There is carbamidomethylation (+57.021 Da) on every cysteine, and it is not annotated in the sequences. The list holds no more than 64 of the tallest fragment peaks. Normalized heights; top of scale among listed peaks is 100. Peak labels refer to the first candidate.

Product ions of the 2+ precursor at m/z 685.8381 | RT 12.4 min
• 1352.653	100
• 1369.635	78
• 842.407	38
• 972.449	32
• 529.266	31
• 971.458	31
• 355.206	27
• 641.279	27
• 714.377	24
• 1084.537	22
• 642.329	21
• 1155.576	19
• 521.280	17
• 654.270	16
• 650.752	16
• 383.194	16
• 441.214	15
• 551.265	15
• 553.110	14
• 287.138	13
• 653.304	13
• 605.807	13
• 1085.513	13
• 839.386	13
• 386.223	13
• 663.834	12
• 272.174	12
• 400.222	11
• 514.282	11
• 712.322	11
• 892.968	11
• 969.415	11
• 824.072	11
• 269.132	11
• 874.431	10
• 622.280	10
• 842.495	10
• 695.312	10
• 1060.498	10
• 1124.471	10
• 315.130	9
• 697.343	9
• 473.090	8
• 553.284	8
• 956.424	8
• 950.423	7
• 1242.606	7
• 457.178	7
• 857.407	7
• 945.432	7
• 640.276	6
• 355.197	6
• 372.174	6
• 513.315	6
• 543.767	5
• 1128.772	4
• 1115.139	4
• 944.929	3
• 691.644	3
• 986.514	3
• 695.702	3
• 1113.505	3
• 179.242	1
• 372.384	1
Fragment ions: 272.174 is y_2+, 287.138 is b_3+, 383.194 is b_4-NH3+, 386.223 is y_3+, 400.222 is b_4+, 514.282 is y_4+, 529.266 is b_5+, 641.279 is b_6-NH3+, 642.329 is y_5+, 712.322 is b_7-NH3+, 839.386 is b_8-H2O+, 842.407 is y_7+, 857.407 is b_8+, 971.458 is y_8+, 1084.537 is y_9+, 1155.576 is y_10+, 1242.606 is y_11+
Shortlist: {"QSALEEAQQNPR": "firm, 99%"}
Precursor error: +2.2 ppm
Explained intensity: 33%
Cleavages seen: 9 of 11
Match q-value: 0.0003
Precursor neutral mass: 1369.662 Da

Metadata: Digested with trypsin. Measurements were performed with Q Exactive as the instrument.